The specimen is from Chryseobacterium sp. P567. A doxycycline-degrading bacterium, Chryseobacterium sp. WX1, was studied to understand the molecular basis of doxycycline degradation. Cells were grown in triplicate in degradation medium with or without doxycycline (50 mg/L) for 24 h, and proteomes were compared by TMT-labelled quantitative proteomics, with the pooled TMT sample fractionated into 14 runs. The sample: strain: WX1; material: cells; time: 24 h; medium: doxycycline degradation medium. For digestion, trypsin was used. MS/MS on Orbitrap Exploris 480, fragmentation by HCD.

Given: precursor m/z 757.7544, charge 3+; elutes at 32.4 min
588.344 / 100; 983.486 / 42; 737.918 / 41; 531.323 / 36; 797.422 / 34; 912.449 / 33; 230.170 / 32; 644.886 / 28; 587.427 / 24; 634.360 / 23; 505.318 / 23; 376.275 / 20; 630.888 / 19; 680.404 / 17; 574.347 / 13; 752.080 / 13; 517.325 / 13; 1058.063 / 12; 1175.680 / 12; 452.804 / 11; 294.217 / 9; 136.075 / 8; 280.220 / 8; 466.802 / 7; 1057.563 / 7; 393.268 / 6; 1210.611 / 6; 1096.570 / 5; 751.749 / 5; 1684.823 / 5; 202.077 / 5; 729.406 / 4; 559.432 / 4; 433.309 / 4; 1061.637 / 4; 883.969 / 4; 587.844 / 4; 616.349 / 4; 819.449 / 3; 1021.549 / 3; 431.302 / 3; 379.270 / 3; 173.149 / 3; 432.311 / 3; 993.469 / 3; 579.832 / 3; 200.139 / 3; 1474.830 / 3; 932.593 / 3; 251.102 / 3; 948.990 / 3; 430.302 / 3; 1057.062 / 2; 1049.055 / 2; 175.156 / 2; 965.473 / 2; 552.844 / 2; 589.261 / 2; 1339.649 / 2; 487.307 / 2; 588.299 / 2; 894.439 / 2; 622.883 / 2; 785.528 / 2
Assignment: [+229.1629]-K[+229.1629]PTFENIADYEEK[+229.1629], 99%
Formula: C95[13C]12H166N19[15N]3O31; Mass error: +0.5 ppm; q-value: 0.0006; From protein: Ferredoxin--NADP reductase (EU348_15390, A0A411DQ48); Protein positions: 125-137; Precursor neutral mass: 2270.241 Da; Residues the ladder does not order: P2-T3
Peak identities:
m/z 588.344: b6++
m/z 983.486: y6
m/z 737.918: b9++
m/z 531.323: b5++
m/z 797.422: y4
m/z 912.449: y5
m/z 230.170: tag ion
m/z 644.886: b7++
m/z 587.427: b1
m/z 634.360: y3
m/z 505.318: y2
m/z 376.275: y1
m/z 680.404: b8++
m/z 752.080: prec-NH3+++
m/z 1175.680: b6
m/z 294.217: b1++
m/z 136.075: imm(Y)
m/z 466.802: b4++
m/z 393.268: b3++
m/z 1210.611: y8
m/z 1096.570: y7
m/z 751.749: prec-H2O+++
m/z 1684.823: y12
m/z 729.406: b9-NH3++
m/z 559.432: a1
m/z 1061.637: b5
m/z 883.969: b11++
m/z 616.349: y3-H2O
m/z 819.449: b10++
m/z 579.832: b6-NH3++
m/z 1474.830: b9
m/z 932.593: b4
m/z 965.473: y6-H2O
m/z 589.261: PTFEN internal
m/z 1339.649: y9
m/z 487.307: y2-H2O
m/z 894.439: y5-H2O
m/z 785.528: b3